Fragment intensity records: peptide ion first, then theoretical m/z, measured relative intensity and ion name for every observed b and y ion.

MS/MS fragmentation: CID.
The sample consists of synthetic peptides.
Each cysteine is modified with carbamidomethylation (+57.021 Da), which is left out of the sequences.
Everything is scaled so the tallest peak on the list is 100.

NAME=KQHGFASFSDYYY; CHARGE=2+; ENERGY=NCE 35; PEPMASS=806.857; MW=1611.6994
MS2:
(257.161,1%) b2
(335.177,1%) b6 2+
(345.145,5%) y2
(394.220,2%) b3
(451.241,1%) b4
(452.227,1%) b8 2+
(495.743,1%) b9 2+
(508.208,2%) y3
(553.257,5%) b10 2+
(598.310,3%) b5
(623.235,1%) y4
(634.788,25%) b11 2+
(669.347,6%) b6
(710.267,1%) y5
(716.320,100%) b12 2+
(756.379,4%) b7
(857.335,2%) y6
(903.447,6%) b8
(944.367,1%) y7
(990.479,3%) b9
(1015.404,2%) y8
(1105.506,12%) b10
(1162.473,1%) y9
(1219.494,2%) y10
(1268.569,14%) b11
(1356.553,4%) y11
(1431.633,1%) b12
(1484.612,1%) y12

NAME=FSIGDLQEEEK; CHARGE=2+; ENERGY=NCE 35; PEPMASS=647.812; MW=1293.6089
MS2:
(235.108,11%) b2
(276.155,20%) y2
(348.192,2%) b3
(388.195,2%) y6 2+
(405.198,21%) y3
(405.213,21%) b4
(474.219,1%) y8 2+
(520.240,11%) b5
(530.761,92%) y9 2+
(534.241,19%) y4
(574.278,11%) y10 2+
(633.324,7%) b6
(662.299,19%) y5
(761.383,9%) b7
(775.383,24%) y6
(890.410,41%) y7
(890.425,41%) b8
(947.432,100%) y8
(1019.468,28%) b9
(1060.516,35%) y9
(1147.548,8%) y10
(1148.511,8%) b10

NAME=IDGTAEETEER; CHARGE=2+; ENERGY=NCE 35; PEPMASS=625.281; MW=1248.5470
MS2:
(175.119,1%) y1
(229.118,17%) b2
(286.140,6%) b3
(304.162,17%) y2
(332.151,1%) y5 2+
(387.187,12%) b4
(396.672,1%) y6 2+
(432.191,2%) y7 2+
(433.204,17%) y3
(458.225,14%) b5
(482.715,1%) y8 2+
(511.225,18%) y9 2+
(534.252,39%) y4
(568.739,27%) y10 2+
(587.267,13%) b6
(663.294,56%) y5
(716.310,9%) b7
(792.337,99%) y6
(817.357,4%) b8
(863.374,100%) y7
(946.400,11%) b9
(964.422,14%) y8
(1021.443,77%) y9
(1075.443,4%) b10
(1136.470,21%) y10

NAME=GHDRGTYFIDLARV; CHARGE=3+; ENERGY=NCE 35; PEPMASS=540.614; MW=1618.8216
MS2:
(173.116,1%) y3 2+
(195.088,2%) b2
(229.658,1%) y4 2+
(262.122,1%) b5 2+
(274.187,3%) y2
(287.171,1%) y5 2+
(310.115,1%) b3
(312.646,3%) b6 2+
(343.713,5%) y6 2+
(345.224,18%) y3
(394.178,22%) b7 2+
(417.248,6%) y7 2+
(458.309,36%) y4
(466.216,2%) b4
(467.712,78%) b8 2+
(498.779,4%) y8 2+
(523.237,24%) b5
(524.254,57%) b9 2+
(549.303,1%) y9 2+
(573.336,100%) y5
(581.767,26%) b10 2+
(624.285,7%) b6
(638.309,21%) b11 2+
(655.864,4%) y11 2+
(673.828,10%) b12 2+
(686.420,45%) y6
(713.378,22%) y12 2+
(751.879,8%) b13 2+
(781.907,1%) y13 2+
(787.348,13%) b7
(833.488,10%) y7
(934.417,17%) b8
(996.551,1%) y8
(1047.501,2%) b9
(1154.620,1%) y10
(1162.528,1%) b10

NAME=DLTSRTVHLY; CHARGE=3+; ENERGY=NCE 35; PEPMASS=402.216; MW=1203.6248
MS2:
(182.081,2%) y1
(216.616,1%) y3 2+
(229.118,8%) b2
(266.150,1%) y4 2+
(287.153,1%) b5 2+
(295.165,2%) y2
(316.674,1%) y5 2+
(330.166,1%) b3
(337.677,1%) b6 2+
(387.211,1%) b7 2+
(417.198,1%) b4
(432.224,1%) y3
(438.240,9%) y7 2+
(455.741,1%) b8 2+
(488.764,100%) y8 2+
(512.283,3%) b9 2+
(531.293,1%) y4
(545.306,1%) y9 2+
(573.299,1%) b5
(632.340,1%) y5
(674.347,1%) b6
(773.415,1%) b7
(788.441,1%) y6
(875.473,1%) y7

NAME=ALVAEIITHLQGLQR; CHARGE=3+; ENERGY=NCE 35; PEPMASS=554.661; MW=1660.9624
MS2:
(175.119,1%) y1
(185.128,15%) b2
(237.145,1%) y4 2+
(284.197,16%) b3
(301.174,1%) y5 2+
(303.178,2%) y2
(355.234,7%) b4
(357.716,4%) y6 2+
(416.262,3%) y3
(426.246,20%) y7 2+
(473.283,25%) y4
(474.779,8%) b9 2+
(476.770,16%) y8 2+
(484.277,7%) b5
(531.321,6%) b10 2+
(533.312,25%) y9 2+
(589.854,27%) y10 2+
(595.351,15%) b11 2+
(597.361,8%) b6
(601.342,6%) y5
(623.861,5%) b12 2+
(654.375,31%) y11 2+
(680.403,5%) b13 2+
(689.894,75%) y12 2+
(710.445,6%) b7
(714.426,4%) y6
(739.428,100%) y13 2+
(744.433,3%) b14 2+
(795.970,1%) y14 2+
(811.492,5%) b8
(851.485,1%) y7
(948.551,12%) b9
(952.532,1%) y8
(1061.635,1%) b10
(1065.616,1%) y9
(1189.694,1%) b11
(1246.715,1%) b12

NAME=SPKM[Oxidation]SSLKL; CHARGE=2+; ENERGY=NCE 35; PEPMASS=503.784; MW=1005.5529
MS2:
(185.092,4%) b2
(260.197,22%) y2
(274.131,1%) b5 2+
(274.176,1%) y5 2+
(313.187,7%) b3
(317.647,1%) b6 2+
(347.694,1%) y6 2+
(373.281,4%) y3
(374.189,1%) b7 2+
(411.741,91%) y7 2+
(438.236,78%) b8 2+
(460.222,31%) b4
(460.268,31%) y8 2+
(460.313,31%) y4
(547.254,11%) b5
(547.345,11%) y5
(634.286,9%) b6
(694.380,18%) y6
(747.371,100%) b7
(822.475,10%) y7
(875.466,3%) b8
(919.528,1%) y8